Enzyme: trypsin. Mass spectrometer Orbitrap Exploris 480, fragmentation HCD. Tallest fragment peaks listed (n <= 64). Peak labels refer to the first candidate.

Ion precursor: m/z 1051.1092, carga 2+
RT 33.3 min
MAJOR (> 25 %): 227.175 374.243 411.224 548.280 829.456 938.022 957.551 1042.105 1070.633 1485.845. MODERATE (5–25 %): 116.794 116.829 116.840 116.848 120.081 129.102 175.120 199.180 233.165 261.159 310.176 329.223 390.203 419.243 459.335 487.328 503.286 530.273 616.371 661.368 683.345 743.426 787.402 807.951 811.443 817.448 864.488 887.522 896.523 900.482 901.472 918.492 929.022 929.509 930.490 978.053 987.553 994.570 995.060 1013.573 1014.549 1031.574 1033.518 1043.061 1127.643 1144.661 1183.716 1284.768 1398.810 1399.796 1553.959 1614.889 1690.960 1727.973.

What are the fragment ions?
y2 +YK = 310.18; y3 +T = 411.22; y4 +H = 548.28; y5 +I = 661.37; y7 +PA = 829.46; y8 +K = 957.55; y9 +L = 1070.63; y10 +L = 1183.72; y11 +T = 1284.77; y12 +N = 1398.81; y13 +S = 1485.85; y13^2+ = 743.43; y14 +E = 1614.89; y14^2+ = 807.95; y15 +L = 1727.97; y15^2+ = 864.49; y16^2+ +F = 938.02; y17^2+ +L = 994.57; b2 +IL = 227.18; b3 +F = 374.24; b4 +L = 487.33; b5 +E = 616.37; b7 +SN = 817.45; b8 +T = 918.49; b9 +L = 1031.57; b10 +L = 1144.66; b16^2+ = 896.52; b17^2+ +Y = 978.05; y1-H2O = 129.10; y4-H2O = 530.27; y7-H2O = 811.44; y16-H2O^2+ = 929.02; y16-NH3^2+ = 929.51; b8-H2O = 900.48; b8-NH3 = 901.47; b9-H2O = 1013.57; b9-NH3 = 1014.55; b10-NH3 = 1127.64; b16-H2O^2+ = 887.52; a2 = 199.18; a4 = 459.34; precursor-H2O^2+ = 1042.11; int(LF-CO) = 233.17; int(LF) = 261.16; int(FLE) = 390.20; int(PAIH) = 419.24; int(LFLE) = 503.29; Imm-F = 120.08

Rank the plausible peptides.
ILFLESNTLLKPAIHTYK - 99%

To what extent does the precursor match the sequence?
By calculation the m/z is 1051.1064, which means an error of +2.6 ppm.

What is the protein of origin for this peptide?
Transcriptional regulator, MarR family with acetyltransferase activity (Amuc_0834, B2UQD2), residues 274 to 291.